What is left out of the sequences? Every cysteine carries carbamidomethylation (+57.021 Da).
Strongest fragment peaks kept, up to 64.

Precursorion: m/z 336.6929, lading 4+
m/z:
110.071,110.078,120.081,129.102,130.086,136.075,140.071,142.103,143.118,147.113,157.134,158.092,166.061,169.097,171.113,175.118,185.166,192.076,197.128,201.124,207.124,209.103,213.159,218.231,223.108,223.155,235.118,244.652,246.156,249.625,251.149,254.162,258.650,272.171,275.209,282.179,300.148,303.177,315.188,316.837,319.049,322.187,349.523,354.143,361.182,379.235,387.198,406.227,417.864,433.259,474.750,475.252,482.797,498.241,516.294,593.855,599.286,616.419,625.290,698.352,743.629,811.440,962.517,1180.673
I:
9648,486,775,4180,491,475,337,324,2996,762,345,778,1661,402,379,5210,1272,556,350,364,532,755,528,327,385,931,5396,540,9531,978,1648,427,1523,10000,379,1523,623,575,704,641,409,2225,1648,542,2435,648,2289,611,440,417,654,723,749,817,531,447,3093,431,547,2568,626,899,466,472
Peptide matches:
#1 KGIPHLVTHDAR 0.99
PTMs: none
Elemental formula: C59H98N20O16
Theoretical neutral mass: 1342.7470 Da
Precursor error: -3.3 ppm
Intensity explained: 63%
Bonds covered: 8 of 11
Ions assigned: {"y1": 175.118, "y2": 246.156, "y3": 361.182, "y4": 498.241, "y4++": 249.625, "y5": 599.286, "y5++": 300.148, "y6": 698.352, "y7": 811.440, "y7++": 406.227, "y8++": 474.750, "y8+++": 316.837, "y1-NH3": 158.092, "b2-NH3": 169.097, "b3-NH3": 282.179, "b4-NH3": 379.235, "b5-NH3": 516.294, "b5-NH3++": 258.650, "b6-NH3++": 315.188, "GI-CO internal": 143.118, "GI internal": 171.113, "LV-CO internal": 185.166, "VT internal": 201.124, "PH-CO internal": 207.124, "LV internal": 213.159, "HL-CO internal": 223.155, "PH internal": 235.118, "HL internal": 251.149, "THD internal": 354.143, "Imm-H": 110.071, "y8++ isotope": 475.252}

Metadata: Species of origin: Homo sapiens. Method used for fragmentation: HCD.